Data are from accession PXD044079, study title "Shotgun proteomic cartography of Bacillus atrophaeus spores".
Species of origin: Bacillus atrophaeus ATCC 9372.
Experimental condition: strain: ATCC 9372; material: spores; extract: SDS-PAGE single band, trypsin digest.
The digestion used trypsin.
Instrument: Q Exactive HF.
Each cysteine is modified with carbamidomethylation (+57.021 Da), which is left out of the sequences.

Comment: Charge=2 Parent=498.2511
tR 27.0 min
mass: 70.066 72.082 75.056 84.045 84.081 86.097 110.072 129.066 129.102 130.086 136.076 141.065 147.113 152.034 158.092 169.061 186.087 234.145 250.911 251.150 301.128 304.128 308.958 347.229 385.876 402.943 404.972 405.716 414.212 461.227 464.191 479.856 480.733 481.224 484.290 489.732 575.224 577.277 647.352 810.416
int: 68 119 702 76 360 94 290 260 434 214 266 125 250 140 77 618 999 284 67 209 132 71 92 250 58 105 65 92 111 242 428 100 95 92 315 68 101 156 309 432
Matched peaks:
84.045	Q-NH3 immonium
84.081	K-NH3 immonium
86.097	L/I immonium
110.072	H immonium
129.102	y1-H2O
130.086	y1-NH3
136.076	Y immonium
147.113	y1
158.092	a2
169.061	b2-NH3
186.087	b2
234.145	y2
251.150	int(HL)
301.128	int(YH)
347.229	y3
405.716	y6^2
414.212	int(YHL)
461.227	y7-NH3^2
464.191	int(YYH)
484.290	y4
577.277	int(YYHL)
647.352	y5
810.416	y6
Best match: GQYYHLSK [0.99]
Mods: none
Formula: C46H66N12O13
Mass error: +0.4 ppm
Cleavages seen: 6 of 7
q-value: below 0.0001
Species: Bacillus atrophaeus
Measured neutral mass: 994.488 Da